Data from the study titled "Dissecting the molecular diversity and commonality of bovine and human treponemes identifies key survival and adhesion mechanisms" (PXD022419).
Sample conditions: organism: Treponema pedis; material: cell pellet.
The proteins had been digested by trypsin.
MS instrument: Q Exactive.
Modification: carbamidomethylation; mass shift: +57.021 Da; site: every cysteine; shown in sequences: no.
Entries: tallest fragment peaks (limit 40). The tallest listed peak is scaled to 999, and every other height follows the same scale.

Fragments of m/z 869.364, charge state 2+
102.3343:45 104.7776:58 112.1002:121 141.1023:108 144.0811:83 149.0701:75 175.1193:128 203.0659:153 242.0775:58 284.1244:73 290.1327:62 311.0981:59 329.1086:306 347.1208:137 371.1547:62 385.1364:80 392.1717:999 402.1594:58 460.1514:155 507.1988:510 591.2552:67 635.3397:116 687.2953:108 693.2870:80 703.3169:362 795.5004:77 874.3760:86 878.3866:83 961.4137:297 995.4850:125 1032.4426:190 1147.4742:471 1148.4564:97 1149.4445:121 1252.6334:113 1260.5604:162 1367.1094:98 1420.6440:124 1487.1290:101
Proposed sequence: DSGSMIDASGNPVN(+0.98)GCR
Estimated confidence: 0.99
Also possible: none
Monoisotopic mass: 1736.7094 Da | Share of listed intensity explained: 67% | Backbone bonds with an ion: 11 of 16 | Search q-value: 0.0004 | Measured neutral mass: 1736.713 Da | Order taken from the database: D1-S2, G3-S4, G10-N11, P12-V13, G15-C16
Ion assignments:
175.1193  y1
203.0659  b2
242.0775  b3-H2O
329.1086  b4-H2O
347.1208  b4
392.1717  y3
460.1514  b5-H2O
507.1988  y4
591.2552  b6
687.2953  y13-H2O 2+
703.3169  y6
874.3760  y8
961.4137  y9
1032.4426  y10
1147.4742  y11
1260.5604  y12